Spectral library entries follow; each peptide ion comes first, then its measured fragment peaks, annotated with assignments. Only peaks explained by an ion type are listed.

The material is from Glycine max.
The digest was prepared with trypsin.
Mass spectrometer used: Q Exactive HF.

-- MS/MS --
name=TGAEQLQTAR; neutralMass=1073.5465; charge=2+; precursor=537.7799
idx	mz	I	label
1	84.045	396	imm(E-H2O)
2	86.097	558	imm(L/I)
3	101.071	510	imm(Q)
4	102.055	303	imm(E)
5	129.066	203	int. GA
6	131.081	242	a2
7	155.081	65	int. TA-H2O
8	158.092	50	y1-NH3
9	159.076	1000	b2
10	173.092	251	int. TA
11	175.119	464	y1
12	201.086	192	int. AE
13	212.102	107	b3-H2O
14	230.111	339	b3
15	246.155	130	y2
16	329.145	63	int. AEQ
17	341.145	59	b4-H2O
18	347.204	282	y3
19	359.157	124	b4
20	457.251	53	y4-H2O
21	475.263	406	y4
22	588.345	460	y5
23	699.373	52	y6-NH3
24	716.406	413	y6
25	845.443	260	y7
26	916.475	163	y8
Confidence: 0.99

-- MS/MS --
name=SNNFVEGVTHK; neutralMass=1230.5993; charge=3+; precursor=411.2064
idx	mz	I	label
1	87.056	118	imm(N)
2	102.055	271	imm(E)
3	110.072	298	imm(H)
4	120.081	1000	imm(F)
5	129.102	439	y1-H2O
6	130.086	157	y1-NH3
7	147.113	240	y1
8	184.072	51	b2-H2O
9	185.055	98	b2-NH3
10	202.082	285	b2
11	266.161	93	y2-H2O
12	284.172	179	y2
13	299.097	51	b3-NH3
14	316.126	106	b3
15	326.674	79	y6-H2O++
16	367.209	67	y3-H2O
17	385.218	206	y3
18	463.191	88	b4
19	541.309	222	y5
20	670.349	208	y6
21	769.418	84	y7
Confidence: 0.99

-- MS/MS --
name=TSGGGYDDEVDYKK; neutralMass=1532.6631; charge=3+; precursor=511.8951
idx	mz	I	label
1	115.050	67	int. GG
2	117.066	72	int. SG-CO
3	127.050	65	int. SG-H2O
4	129.102	682	y1-H2O
5	130.086	144	y1-NH3
6	136.076	1000	imm(Y)
7	145.061	137	int. SG
8	147.113	196	y1
9	161.092	638	a2
10	171.076	91	b2-H2O
11	172.071	63	int. GGG
12	184.071	46	int. SGG-H2O
13	189.087	241	b2
14	193.097	269	int. GY-CO
15	202.082	49	int. SGG
16	217.082	43	int. DE-CO
17	221.092	56	int. GY
18	228.098	41	b3-H2O
19	231.062	53	int. DD
20	245.077	84	int. DE
21	251.102	54	int. YD-CO
22	257.197	45	y2-H2O
23	259.104	52	int. SGGG
24	275.207	200	y2
25	279.097	79	int. YD
26	292.166	159	int. YK
27	336.118	43	int. GYD
28	342.140	36	b5-H2O
29	344.145	44	int. DEV
30	360.104	67	int. DDE
31	393.141	32	int. GGYD
32	394.124	28	int. YDD
33	438.271	227	y3
34	459.170	51	int. DDEV
35	505.205	27	b6-H2O
36	553.298	262	y4
37	652.367	156	y5
38	763.398	53	y6-H2O
39	781.407	80	y6
40	896.435	156	y7
41	1011.463	256	y8
Confidence: 0.99

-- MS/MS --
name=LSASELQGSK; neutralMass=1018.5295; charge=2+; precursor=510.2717
idx	mz	I	label
1	84.045	58	imm(E-H2O)
2	84.081	78	imm(K-NH3)
3	86.097	1000	imm(L/I)
4	101.071	40	imm(Q)
5	102.055	28	imm(E)
6	129.102	128	y1-H2O
7	130.086	45	y1-NH3
8	147.113	95	y1
9	173.128	276	a2
10	183.113	226	b2-H2O
11	201.123	334	b2
12	217.082	24	int. SE
13	258.145	28	y5-NH3++
14	291.167	45	y3
15	401.212	31	y4-H2O
16	402.199	22	y4-NH3
17	419.224	38	y4
18	532.308	30	y5
19	661.345	26	y6
20	748.379	58	y7
21	819.417	63	y8
22	906.450	61	y9
Confidence: 0.99